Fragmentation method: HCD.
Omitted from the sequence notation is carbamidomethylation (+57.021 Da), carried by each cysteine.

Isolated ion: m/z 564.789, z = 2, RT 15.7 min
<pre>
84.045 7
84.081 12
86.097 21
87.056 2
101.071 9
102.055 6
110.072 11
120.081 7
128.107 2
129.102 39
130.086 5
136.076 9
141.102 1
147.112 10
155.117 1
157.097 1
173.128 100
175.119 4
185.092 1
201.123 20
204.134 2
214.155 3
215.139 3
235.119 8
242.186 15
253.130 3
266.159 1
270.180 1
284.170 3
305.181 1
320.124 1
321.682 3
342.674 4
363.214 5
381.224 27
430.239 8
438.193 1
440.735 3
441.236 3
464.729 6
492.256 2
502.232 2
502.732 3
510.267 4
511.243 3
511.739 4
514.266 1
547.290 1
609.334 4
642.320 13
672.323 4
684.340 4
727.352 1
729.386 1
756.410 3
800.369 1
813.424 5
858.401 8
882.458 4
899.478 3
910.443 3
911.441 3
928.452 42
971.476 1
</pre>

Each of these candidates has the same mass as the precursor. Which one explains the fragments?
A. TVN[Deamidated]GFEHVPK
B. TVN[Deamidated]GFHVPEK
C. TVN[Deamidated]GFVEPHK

Selected: C, TVN[Deamidated]GFVEPHK.

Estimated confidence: 0.99
Fragment annotation: 84.045 is imm. E-18 | 84.081 is imm. K-17 | 102.055 is imm. E | 110.072 is imm. H | 120.081 is imm. F | 129.102 is y1-18 | 130.086 is y1-17 | 147.112 is y1 | 173.128 is a2 | 201.123 is b2 | 235.119 is int PH | 266.159 is y2-18 | 284.170 is y2 | 320.124 is int N[Deamidated]GF | 363.214 is y3-18 | 381.224 is y3 | 464.729 is y8^2 | 492.256 is y4-18 | 502.232 is b5-18 | 510.267 is y4 | 514.266 is y9^2 | 609.334 is y5 | 756.410 is y6 | 813.424 is y7 | 910.443 is y8-18 | 911.441 is y8-18 iso1 | 928.452 is y8